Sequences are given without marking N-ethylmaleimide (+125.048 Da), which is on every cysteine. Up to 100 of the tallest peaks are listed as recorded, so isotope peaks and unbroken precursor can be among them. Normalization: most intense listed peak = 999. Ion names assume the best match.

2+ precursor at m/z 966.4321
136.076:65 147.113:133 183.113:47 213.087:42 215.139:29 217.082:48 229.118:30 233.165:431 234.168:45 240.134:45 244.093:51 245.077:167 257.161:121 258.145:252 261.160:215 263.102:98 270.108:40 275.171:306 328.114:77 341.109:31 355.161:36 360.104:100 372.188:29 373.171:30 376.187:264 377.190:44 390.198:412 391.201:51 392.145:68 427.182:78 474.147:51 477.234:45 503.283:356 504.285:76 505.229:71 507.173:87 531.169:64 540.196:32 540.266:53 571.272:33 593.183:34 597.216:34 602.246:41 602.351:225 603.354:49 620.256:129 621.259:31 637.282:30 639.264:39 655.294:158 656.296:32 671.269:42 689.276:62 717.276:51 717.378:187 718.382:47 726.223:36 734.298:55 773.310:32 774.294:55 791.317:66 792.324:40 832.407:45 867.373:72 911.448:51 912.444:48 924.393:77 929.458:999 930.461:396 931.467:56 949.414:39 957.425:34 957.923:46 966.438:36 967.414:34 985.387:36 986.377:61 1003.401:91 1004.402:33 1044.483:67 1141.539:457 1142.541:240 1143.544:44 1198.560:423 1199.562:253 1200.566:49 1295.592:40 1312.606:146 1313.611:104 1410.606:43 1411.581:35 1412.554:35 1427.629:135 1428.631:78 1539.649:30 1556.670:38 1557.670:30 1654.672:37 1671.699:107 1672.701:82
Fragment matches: 147.113 y1, 213.087 int. PD, 217.082 int. DE-CO, 229.118 int. LD, 233.165 a2, 234.168 a2 isotope, 244.093 int. DQ, 245.077 int. DE, 257.161 y2-H2O, 258.145 y2-NH3, 261.160 b2, 263.102 int. FD, 270.108 int. GPD, 275.171 y2, 328.114 int. DPD, 360.104 int. DED, 372.188 y3-H2O, 373.171 y3-NH3, 376.187 b3, 377.190 b3 isotope, 390.198 y3, 391.201 y3 isotope, 392.145 int. FDE, 427.182 int. PDDV, 474.147 int. DEDN, 477.234 a4, 503.283 y4, 504.285 y4 isotope, 505.229 b4, 507.173 int. FDED, 540.196 int. PDPDD, 540.266 int. PDDVL, 571.272 y10²⁺, 602.246 b5-H2O, 602.351 y5, 603.354 y5 isotope, 620.256 b5, 621.259 b5 isotope, 639.264 int. PDPDDV, 655.294 int. PDDVLD, 656.296 int. PDDVLD isotope, 717.276 b6-NH3, 717.378 y6, 718.382 y6 isotope, 734.298 b6, 773.310 b7-H2O, 774.294 b7-NH3, 791.317 b7, 792.324 b7 isotope, 832.407 y7, 911.448 y8-H2O, 912.444 y8-H2O isotope, 929.458 y8, 930.461 y8 isotope, 931.467 y8 2nd isotope, 957.425 precursor-H2O²⁺, 957.923 precursor-NH3²⁺, 985.387 b9-H2O, 986.377 b9-NH3, 1003.401 b9, 1004.402 b9 isotope, 1044.483 y9, 1141.539 y10, 1142.541 y10 isotope, 1143.544 y10 2nd isotope, 1198.560 y11, 1199.562 y11 isotope, 1200.566 y11 2nd isotope, 1312.606 y12, 1313.611 y12 isotope, 1410.606 y13-NH3, 1412.554 b13-NH3, 1427.629 y13, 1428.631 y13 isotope, 1539.649 y14-NH3, 1556.670 y14, 1557.670 y14 isotope, 1654.672 y15-NH3, 1671.699 y15, 1672.701 y15 isotope
First choice: LFDEDNGPDPDDVLDQK, high
Modified residues: none | Calculated mass: 1930.8432 Da | Precursor error: +3.3 ppm | Cleavages seen: 15 of 16 | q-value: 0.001 | Protein match: Transthyretin-like family protein (ttr-36, Q45EK1) | Location: 43-59 | Taxon: Caenorhabditis elegans | Order not fixed by the main ion series: L1-F2

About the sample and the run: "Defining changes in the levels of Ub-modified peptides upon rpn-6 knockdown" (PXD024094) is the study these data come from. Origin (species): Caenorhabditis elegans. Worms lysed in urea, trypsin digested, diGly (K-ε-GG) antibody enrichment of Ub-peptides, C18 StageTip cleanup, label-free LC-MS/MS on Q Exactive Plus. Sample details: material: whole worms; genotype: wild type; time: day 5 of adulthood; extract: diGly (K-ε-GG) peptide enrichment; treatment: vector RNAi (control). The peptides come from proteins digested with trypsin. The fragmentation method was HCD.